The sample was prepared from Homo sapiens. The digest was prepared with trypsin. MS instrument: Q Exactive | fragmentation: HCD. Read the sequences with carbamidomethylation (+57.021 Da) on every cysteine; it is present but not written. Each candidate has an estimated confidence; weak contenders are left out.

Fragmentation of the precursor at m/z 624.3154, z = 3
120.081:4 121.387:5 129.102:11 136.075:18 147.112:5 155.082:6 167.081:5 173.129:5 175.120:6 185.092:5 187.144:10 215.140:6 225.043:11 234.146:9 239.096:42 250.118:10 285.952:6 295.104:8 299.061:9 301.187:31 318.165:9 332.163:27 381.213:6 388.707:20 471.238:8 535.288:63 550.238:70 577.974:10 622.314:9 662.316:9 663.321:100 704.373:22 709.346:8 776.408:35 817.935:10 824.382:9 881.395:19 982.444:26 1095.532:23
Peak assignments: {"147.11": "y(1)", "234.15": "y(2)", "381.21": "y(3)", "535.29": "y(5)", "622.31": "y(6)", "709.35": "y(7)", "824.38": "y(8)", "881.40": "y(9)", "982.44": "y(10)", "1095.53": "y(11)", "550.24": "b(6)", "663.32": "b(7)", "332.16": "b(7)(2+)", "776.41": "b(8)", "388.71": "b(8)(2+)", "129.10": "y(1)-18", "155.08": "int(GP)", "167.08": "int(SP-18)", "185.09": "int(SP)", "187.14": "int(LT-28)", "215.14": "int(LT)", "120.08": "Imm-F"}
Likeliest peptide: HGSGPNIILTGDSSPGFSK
Est. probability: 99%
Elemental formula: C81H127N23O28 | Calculated monoisotopic mass: 1869.9221 Da | Precursor mass error: +1.2 ppm | Matched intensity: 68% | Bond coverage: 12 of 18 | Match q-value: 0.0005 | Residues the ladder does not order: H1-N6, P15-G16